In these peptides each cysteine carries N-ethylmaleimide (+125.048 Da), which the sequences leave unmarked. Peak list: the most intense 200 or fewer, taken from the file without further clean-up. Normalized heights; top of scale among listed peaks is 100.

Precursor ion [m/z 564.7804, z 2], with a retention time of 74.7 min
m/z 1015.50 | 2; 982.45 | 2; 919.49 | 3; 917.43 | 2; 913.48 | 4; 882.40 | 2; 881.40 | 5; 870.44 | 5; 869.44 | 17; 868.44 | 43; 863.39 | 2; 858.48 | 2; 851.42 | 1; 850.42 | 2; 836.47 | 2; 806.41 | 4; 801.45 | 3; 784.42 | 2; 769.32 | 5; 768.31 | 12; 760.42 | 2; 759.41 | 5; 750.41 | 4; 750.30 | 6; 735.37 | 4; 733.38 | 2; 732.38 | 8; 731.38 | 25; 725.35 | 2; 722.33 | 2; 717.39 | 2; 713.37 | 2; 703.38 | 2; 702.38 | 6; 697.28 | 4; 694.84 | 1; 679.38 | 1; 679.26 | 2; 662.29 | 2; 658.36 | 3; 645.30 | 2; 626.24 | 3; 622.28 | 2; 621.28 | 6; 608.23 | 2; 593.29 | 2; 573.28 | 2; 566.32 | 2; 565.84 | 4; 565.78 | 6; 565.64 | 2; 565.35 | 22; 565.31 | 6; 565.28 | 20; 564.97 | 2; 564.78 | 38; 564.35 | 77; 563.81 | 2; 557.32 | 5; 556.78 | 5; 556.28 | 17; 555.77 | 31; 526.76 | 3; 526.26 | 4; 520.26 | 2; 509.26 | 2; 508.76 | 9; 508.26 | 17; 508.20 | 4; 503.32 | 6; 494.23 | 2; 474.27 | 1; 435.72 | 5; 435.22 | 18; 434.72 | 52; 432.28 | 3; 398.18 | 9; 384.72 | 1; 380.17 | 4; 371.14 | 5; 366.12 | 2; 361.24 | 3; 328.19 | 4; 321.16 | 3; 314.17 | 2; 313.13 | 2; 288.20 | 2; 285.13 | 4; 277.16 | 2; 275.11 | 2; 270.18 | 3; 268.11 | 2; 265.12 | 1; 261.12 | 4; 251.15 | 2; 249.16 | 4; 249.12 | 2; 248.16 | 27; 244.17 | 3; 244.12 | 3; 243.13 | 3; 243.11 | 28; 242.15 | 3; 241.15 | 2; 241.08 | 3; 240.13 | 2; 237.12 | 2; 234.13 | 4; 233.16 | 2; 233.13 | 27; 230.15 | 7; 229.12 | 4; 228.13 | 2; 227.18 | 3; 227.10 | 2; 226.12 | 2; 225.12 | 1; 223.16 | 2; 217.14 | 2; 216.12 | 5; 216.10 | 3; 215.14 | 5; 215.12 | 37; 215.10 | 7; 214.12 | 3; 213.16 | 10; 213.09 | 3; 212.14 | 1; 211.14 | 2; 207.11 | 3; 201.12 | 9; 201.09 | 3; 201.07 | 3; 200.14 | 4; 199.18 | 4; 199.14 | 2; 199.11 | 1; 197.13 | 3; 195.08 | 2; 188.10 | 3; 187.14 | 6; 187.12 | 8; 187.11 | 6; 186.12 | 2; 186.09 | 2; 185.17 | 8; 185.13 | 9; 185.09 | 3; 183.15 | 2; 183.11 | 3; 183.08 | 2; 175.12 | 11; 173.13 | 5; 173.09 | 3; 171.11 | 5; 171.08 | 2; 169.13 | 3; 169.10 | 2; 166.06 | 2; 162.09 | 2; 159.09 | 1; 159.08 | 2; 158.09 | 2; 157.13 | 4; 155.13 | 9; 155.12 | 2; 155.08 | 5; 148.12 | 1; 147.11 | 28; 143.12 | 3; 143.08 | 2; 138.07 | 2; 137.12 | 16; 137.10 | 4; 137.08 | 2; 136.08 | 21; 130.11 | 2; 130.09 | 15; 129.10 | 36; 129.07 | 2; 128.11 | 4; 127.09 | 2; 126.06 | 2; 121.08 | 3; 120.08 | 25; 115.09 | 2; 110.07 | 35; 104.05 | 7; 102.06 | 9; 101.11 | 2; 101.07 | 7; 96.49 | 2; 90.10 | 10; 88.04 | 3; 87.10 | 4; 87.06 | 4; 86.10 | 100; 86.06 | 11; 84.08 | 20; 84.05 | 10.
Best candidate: [Acetyl]-AFHCAAITK
Confidence: 75%
Other possibilities: another sequence or form (25%)
Interpreted peaks: 84.08 imm. K-NH3, 86.06 a1, 86.10 imm. L/I, 87.10 imm. L/I M+1, 101.11 imm. K, 110.07 imm. H, 115.09 int(AA-CO), 120.08 imm. F, 121.08 imm. F M+1, 129.10 y1-H2O, 130.09 y1-NH3, 130.11 y1-H2O M+1, 143.08 int(AA), 147.11 y1, 148.12 y1 M+1, 157.13 int(AI-CO), 185.13 int(AI), 187.14 int(IT-CO), 197.13 int(IT-H2O), 215.14 int(IT), 230.15 y2-H2O, 233.13 a2, 234.13 a2 M+1, 243.11 b2-H2O, 244.12 b2-H2O M+1, 248.16 y2, 249.16 y2 M+1, 261.12 b2, 285.13 int(FH), 361.24 y3, 366.12 int(HC), 371.14 int(CAA), 380.17 b3-H2O, 398.18 b3, 432.28 y4, 434.72 y7^2, 435.22 y7^2 M+1, 435.72 y7^2 M+2, 503.32 y5, 508.20 int(HCAA), 508.26 y8^2, 508.76 y8^2 M+1, 509.26 y8^2 M+2, 555.77 precursor-H2O^2, 556.28 precursor-H2O^2 M+1, 556.78 precursor-H2O^2 M+2, 564.78 precursor^2, 608.23 b4-H2O, 626.24 b4, 679.26 b5-H2O, 697.28 b5, 713.37 y6-H2O, 731.38 y6, 732.38 y6 M+1, 733.38 y6 M+2, 750.30 b6-H2O, 768.31 b6, 769.32 b6 M+1, 850.42 y7-H2O, 851.42 y7-H2O M+1, 863.39 b7-H2O, 868.44 y7, 869.44 y7 M+1, 870.44 y7 M+2, 881.40 b7, 882.40 b7 M+1, 982.45 b8, 1015.50 y8

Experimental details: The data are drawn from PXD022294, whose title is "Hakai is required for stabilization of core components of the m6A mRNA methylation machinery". Sample organism: Drosophila melanogaster. Experimental condition: strain: S2R+; material: cells; silac mix: Hakai knockdown (heavy) vs lacZ control knockdown (light), forward. The digest was prepared with trypsin. The mass spectrometer used was Q Exactive Plus, with HCD as the fragmentation method.